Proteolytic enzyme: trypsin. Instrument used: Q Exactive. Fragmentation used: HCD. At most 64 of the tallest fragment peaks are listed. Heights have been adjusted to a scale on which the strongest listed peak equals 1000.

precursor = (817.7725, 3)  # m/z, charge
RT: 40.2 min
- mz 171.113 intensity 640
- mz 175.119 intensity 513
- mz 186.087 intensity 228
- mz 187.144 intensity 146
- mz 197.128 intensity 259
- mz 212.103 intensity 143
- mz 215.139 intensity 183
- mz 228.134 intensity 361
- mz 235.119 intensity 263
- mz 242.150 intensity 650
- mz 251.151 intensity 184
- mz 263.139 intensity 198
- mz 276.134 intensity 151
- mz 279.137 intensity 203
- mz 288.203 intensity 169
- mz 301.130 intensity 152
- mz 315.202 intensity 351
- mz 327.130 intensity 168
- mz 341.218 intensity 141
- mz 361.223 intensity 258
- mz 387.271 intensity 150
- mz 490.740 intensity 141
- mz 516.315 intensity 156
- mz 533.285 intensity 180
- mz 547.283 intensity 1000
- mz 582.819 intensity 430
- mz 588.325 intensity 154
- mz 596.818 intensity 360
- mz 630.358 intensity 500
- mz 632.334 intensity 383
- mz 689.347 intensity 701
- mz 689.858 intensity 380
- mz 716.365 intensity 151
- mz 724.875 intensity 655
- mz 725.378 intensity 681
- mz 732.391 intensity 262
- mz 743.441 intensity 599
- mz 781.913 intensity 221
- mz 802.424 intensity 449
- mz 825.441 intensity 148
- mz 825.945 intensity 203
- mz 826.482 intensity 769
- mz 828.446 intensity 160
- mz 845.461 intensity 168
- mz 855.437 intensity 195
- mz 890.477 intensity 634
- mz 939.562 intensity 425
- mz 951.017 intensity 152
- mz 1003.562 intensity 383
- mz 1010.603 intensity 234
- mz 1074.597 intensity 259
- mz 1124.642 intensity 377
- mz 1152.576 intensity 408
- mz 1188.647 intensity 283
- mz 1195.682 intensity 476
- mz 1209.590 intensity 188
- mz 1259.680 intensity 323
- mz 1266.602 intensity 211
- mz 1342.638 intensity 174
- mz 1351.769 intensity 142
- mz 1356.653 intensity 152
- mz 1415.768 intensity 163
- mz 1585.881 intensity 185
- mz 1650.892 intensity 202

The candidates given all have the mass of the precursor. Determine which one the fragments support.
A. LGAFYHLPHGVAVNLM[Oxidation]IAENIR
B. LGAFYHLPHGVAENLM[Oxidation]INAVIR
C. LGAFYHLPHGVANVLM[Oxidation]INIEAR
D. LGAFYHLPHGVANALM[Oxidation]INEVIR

Answer: D, LGAFYHLPHGVANALM[Oxidation]INEVIR.

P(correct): 0.99
Peaks accounted for: 171.113 = b2 | 175.119 = y1 | 186.087 = int(AN) | 228.134 = int(IN) | 235.119 = int(PH) | 242.150 = b3 | 251.151 = int(HL) | 276.134 = int(GAF) | 288.203 = y2 | 301.130 = int(YH) | 387.271 = y3 | 516.315 = y4 | 547.283 = b10++ | 596.818 = b11++ | 630.358 = y5 | 632.334 = b12++ | 689.347 = b6 | 716.365 = b14-NH3++ | 724.875 = b14++ | 725.378 = b14++ isotope | 743.441 = y6 | 802.424 = b7 | 825.441 = y15++ | 825.945 = y15++ isotope | 826.482 = y7-CH4SO | 890.477 = y7 | 939.562 = y8-CH4SO | 1003.562 = y8 | 1010.603 = y9-CH4SO | 1074.597 = y9 | 1124.642 = y10-CH4SO | 1188.647 = y10 | 1195.682 = y11-CH4SO | 1259.680 = y11 | 1351.769 = y13-CH4SO | 1415.768 = y13 | 1585.881 = y15-CH4SO